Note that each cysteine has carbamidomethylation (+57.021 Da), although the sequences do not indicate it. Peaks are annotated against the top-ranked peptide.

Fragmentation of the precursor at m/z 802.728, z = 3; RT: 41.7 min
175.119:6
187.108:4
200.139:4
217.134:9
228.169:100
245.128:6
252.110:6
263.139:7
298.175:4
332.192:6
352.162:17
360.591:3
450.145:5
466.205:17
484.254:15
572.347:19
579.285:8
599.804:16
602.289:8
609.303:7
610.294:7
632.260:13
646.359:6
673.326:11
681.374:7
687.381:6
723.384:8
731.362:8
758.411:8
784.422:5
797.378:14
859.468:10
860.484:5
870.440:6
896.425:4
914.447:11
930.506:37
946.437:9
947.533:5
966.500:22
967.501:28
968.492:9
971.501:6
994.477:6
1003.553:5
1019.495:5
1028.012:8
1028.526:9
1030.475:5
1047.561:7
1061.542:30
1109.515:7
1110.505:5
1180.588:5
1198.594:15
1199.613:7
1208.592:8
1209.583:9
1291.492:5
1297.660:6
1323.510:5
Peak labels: {"175.119": "y1", "572.347": "y5", "687.381": "y6", "758.411": "y7", "859.468": "y8", "930.506": "y9", "1061.542": "y10", "1198.594": "y11", "599.804": "y11(2+)", "1297.660": "y12", "914.447": "y16(2+)", "1028.012": "y18(2+)", "731.362": "y19(3+)", "352.162": "b3", "466.205": "b4", "579.285": "b5", "946.437": "b8", "1109.515": "b9", "1208.592": "b10", "673.326": "b11(2+)", "1180.588": "y11-H2O", "1019.495": "y18-NH3(2+)", "187.108": "a2"}
Sequence: DVHNIYGFYVHMATADGLVQR
Estimated probability: 99%
Modified residues: none
Formula: C108H160N30O31S
Calculated monoisotopic mass: 2405.1586 Da
Bond coverage: 14 of 20
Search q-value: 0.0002
Order taken from the database: D1-V2, Y6-F8, G17-Q20

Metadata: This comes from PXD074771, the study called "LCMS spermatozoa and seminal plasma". Species sampled: Equus caballus. Sample details: material: spermatozoa (semen pellet). Peptides were generated by digestion with trypsin. Fragmentation: HCD; instrument: Q Exactive HF.